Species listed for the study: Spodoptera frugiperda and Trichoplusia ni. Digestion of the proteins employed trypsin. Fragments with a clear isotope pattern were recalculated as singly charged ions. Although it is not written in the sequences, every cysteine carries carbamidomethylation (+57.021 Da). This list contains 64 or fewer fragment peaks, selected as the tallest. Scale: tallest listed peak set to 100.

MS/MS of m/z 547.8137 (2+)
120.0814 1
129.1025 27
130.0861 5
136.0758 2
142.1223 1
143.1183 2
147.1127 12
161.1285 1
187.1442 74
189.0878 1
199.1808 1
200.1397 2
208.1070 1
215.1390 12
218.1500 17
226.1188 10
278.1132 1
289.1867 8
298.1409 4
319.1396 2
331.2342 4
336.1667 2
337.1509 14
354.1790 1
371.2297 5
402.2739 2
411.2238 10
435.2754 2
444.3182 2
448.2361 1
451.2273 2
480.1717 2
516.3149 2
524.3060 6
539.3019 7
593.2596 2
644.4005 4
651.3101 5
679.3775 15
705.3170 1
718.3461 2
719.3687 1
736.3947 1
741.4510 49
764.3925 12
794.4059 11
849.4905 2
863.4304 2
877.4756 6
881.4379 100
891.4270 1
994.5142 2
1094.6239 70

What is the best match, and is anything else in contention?
1. (-17.03)-QNKPAELIAK [secure, 99%]

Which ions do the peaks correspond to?
1094.6239 [precursor], 741.4510 [y7], 129.1025 [y1-H2O], 218.1500 [y2], 337.1509 [b3-NH3], 147.1127 [y1], 764.3925 [b7], 411.2238 [internal PAEL], 539.3019 [precursor-NH3²⁺], 524.3060 [internal PAELI], 877.4756 [b8], 651.3101 [b6], 130.0861 [y1-NH3], 371.2297 [y7²⁺], 644.4005 [y6], 298.1409 [internal PAE], 331.2342 [y3], 200.1397 [y2-H2O], 435.2754 [y8²⁺], 444.3182 [y4], 336.1667 [b3-H2O], 451.2273 [b4], 736.3947 [a7], 354.1790 [b3]

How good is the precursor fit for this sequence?
The theoretical m/z is 547.8139, which gives an error of -0.3 ppm.

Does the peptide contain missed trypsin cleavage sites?
None were missed.